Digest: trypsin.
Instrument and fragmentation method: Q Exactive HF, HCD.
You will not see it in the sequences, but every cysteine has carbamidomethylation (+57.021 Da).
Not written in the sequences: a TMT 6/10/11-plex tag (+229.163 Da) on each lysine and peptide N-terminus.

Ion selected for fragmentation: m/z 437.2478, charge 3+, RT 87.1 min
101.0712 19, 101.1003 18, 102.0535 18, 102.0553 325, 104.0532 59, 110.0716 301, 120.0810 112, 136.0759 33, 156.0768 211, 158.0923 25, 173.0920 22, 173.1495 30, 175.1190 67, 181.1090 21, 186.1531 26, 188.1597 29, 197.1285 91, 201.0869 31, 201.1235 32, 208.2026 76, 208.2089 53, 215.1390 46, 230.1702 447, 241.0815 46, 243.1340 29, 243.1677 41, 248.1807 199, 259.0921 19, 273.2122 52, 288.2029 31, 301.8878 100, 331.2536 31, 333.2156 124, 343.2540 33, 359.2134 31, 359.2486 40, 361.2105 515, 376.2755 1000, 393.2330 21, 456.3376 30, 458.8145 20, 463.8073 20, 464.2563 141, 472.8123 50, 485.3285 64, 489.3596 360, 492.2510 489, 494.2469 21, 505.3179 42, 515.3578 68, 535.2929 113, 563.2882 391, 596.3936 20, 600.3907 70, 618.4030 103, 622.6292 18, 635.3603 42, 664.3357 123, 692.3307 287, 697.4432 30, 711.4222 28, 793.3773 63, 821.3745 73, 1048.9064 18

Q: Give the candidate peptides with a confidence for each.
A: MMAEELK
P(correct): 0.99

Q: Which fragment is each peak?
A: 376.28 -> y1 +K; 489.36 -> y2 +L; 618.40 -> y3 +E; 361.21 -> b1 +M; 492.25 -> b2 +M; 563.29 -> b3 +A; 692.33 -> b4 +E; 821.37 -> b5 +E; 359.25 -> y1-NH3; 600.39 -> y3-H2O; 333.22 -> a1; 464.26 -> a2; 535.29 -> a3; 664.34 -> a4; 793.38 -> a5; 173.09 -> internal-AE-CO; 201.09 -> internal-AE; 215.14 -> internal-EL-CO; 241.08 -> internal-EE-H2O; 243.13 -> internal-EL; 259.09 -> internal-EE; 102.06 -> immonium E; 104.05 -> immonium M; 230.17 -> intact tag

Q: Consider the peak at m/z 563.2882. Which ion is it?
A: The ion at m/z 563.2882 is b3, corresponding to the first 3 residues (MMA), charge 1+.

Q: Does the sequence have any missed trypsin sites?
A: No site was missed.